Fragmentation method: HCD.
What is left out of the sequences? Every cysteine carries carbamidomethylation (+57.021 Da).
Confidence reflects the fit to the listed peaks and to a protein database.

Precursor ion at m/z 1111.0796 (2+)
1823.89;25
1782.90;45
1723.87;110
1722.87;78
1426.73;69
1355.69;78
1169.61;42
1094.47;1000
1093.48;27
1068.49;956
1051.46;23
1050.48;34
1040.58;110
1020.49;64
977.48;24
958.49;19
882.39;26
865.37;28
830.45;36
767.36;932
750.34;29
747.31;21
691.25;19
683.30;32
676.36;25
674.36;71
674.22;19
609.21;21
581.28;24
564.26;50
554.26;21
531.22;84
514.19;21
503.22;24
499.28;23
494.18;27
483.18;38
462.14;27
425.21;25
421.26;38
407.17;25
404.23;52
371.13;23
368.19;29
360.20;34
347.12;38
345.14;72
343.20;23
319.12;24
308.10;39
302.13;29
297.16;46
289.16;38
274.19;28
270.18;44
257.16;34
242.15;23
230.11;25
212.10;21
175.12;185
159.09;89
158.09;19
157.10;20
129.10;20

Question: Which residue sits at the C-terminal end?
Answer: Arginine [R].

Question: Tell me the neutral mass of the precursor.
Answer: M = (m/z − 1.00728) × 2 = 2220.145 Da.

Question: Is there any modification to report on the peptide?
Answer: Yes. Reportable: carbamylation on the N-terminus.

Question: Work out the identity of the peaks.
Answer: 175.12 (y1+), 1040.58 (y12+), 1723.87 (y19+ iso1), 1355.69 (y15+), 1722.87 (y19+), 674.36 (y8+), 1426.73 (y16+), 270.18 (b2+), 1169.61 (y13+), 289.16 (y3+), 830.45 (y10+), 360.20 (y4+), 499.28 (b4+), 157.10 (b1+), 129.10 (a1+), 158.09 (y1-NH3+)

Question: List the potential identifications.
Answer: {"(+43.01)-LLQTPAQAGEEPLGVGSVAAGGR": 0.99}

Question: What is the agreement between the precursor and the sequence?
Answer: The m/z calculates to 1111.0822, so the error is -2.3 ppm.